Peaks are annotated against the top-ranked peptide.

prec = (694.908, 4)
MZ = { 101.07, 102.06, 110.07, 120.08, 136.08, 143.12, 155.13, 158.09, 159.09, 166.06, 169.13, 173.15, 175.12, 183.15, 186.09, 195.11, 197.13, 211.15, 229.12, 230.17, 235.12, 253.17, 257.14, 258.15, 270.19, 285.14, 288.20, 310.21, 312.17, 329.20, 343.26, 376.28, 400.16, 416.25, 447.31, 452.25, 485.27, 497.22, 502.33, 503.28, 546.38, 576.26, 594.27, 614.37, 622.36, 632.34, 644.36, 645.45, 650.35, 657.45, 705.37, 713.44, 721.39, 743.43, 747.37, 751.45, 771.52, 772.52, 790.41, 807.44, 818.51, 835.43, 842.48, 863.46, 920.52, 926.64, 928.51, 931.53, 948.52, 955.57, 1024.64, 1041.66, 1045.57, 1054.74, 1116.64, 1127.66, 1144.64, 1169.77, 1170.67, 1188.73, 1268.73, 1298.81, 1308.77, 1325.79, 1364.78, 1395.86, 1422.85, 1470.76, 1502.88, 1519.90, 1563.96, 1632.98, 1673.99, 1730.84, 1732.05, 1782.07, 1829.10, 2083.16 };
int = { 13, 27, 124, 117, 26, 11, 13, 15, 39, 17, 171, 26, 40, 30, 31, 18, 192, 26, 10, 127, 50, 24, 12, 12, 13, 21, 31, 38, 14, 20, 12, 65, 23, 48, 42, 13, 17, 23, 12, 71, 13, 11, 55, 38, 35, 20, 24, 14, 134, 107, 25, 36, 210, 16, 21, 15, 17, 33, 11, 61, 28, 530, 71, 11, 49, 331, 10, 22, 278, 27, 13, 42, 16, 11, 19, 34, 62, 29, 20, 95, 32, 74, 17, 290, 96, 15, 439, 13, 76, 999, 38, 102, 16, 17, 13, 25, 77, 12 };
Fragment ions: 376.28 y1 +K[+229.1629], 447.31 y2 +A, 657.45 y4 +PI, 926.64 y6 +LR, 1041.66 y7 +D, 1188.73 y8 +F, 1325.79 y9 +H, 1422.85 y10 +P, 1519.90 y11 +P, 1632.98 y12 +I, 1732.05 y13 +V, 1829.10 y14 +P, 416.25 b1 +[+229.1629]-W, 503.28 b2 +S, 650.35 b3 +F, 721.39 b4 +A, 835.43 b5 +N, 948.52 b6 +L, 1045.57 b7 +P, 1144.64 b8 +V, 1024.64 y7-NH3, 1308.77 y9-NH3, 1502.88 y11-NH3, 751.45 y11-H2O++, 485.27 b2-H2O, 632.34 b3-H2O, 622.36 a3, 807.44 a5, 920.52 a6, 1116.64 a8, 158.09 internal AN-CO, 169.13 internal PV-CO, 183.15 internal LP-CO, 186.09 internal AN, 195.11 internal PP, 197.13 internal PV, 211.15 internal LP, 229.12 internal DL, 235.12 internal PH, 257.14 internal HF-CO, 270.19 internal LR, 285.14 internal HF, 310.21 internal LPV, 400.16 internal HFD, 497.22 internal PHFD, 594.27 internal PPHFD, 110.07 imm H, 120.08 imm F, 159.09 imm W, 230.17 whole tag
Candidate: [+229.1629]-WSFANLPVIPPHFDLRPIAK[+229.1629]
Confidence: 99%
PTMs: a TMT 6/10/11-plex tag on the N-terminus and a TMT 6/10/11-plex tag on K20 | Elemental formula: C129[13C]8H208N30[15N]2O29 | Explained intensity: 82% | From protein: DNA topoisomerase (topB, Q0K5G1) | Protein positions: 61-80 | Order not shown by the fragments: L15-R16, P17-I18

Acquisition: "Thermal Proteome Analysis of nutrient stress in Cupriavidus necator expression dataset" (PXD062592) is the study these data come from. The sample originates from Cupriavidus necator H16. The digest was prepared with trypsin. Spectra were acquired on Q Exactive. Where isotope peaks gave a fragment's charge, it was converted to its singly charged m/z.